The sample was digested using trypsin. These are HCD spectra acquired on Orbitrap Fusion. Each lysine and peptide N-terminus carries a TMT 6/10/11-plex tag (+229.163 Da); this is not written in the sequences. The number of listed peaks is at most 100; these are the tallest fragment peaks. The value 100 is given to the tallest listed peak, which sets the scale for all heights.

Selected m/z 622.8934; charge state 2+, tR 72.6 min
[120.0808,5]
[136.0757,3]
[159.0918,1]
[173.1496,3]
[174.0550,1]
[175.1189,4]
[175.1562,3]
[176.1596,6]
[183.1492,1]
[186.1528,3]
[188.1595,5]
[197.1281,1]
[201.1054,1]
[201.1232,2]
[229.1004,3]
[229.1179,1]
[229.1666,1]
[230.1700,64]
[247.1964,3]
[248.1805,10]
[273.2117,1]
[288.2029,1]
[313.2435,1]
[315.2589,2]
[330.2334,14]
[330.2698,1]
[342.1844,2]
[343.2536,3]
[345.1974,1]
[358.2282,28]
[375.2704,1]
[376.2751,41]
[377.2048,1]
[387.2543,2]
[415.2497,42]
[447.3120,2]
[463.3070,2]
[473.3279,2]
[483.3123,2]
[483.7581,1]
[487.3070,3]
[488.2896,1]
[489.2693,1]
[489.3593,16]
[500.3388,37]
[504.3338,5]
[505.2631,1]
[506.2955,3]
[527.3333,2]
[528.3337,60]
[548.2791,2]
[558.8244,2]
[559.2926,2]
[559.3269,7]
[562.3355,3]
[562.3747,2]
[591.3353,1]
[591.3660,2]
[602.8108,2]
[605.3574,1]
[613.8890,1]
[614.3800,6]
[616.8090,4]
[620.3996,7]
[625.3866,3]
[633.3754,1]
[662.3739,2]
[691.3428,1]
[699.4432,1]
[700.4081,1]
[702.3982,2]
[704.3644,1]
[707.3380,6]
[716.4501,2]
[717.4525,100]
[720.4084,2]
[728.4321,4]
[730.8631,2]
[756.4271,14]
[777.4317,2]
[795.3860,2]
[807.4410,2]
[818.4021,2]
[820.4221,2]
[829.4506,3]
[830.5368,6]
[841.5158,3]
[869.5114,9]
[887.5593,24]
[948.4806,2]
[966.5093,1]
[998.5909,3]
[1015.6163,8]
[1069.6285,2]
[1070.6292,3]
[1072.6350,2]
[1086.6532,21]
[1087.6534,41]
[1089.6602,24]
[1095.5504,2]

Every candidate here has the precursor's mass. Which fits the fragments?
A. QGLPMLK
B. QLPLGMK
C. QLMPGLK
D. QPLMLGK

A
Looking at matched b and y ions, we get 12 for A, 4 for B, 6 for C and 4 for D.

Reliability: very high
Matched peaks: y1 (376.2751), y2 (489.3593), y3 (620.3996), y4 (717.4525), y5 (830.5368), y6 (887.5593), b1 (358.2282), b2 (415.2497), b3 (528.3337), b4 (625.3866), b5 (756.4271), b6 (869.5114), y4-18 (699.4432), a1 (330.2334), a2 (387.2543), a3 (500.3388), a5 (728.4321), a6 (841.5158), p-18^2 (613.8890), p-17^2 (614.3800), int PM-28 (201.1054), int PM (229.1004), int LPM (342.1844), whole tag (230.1700)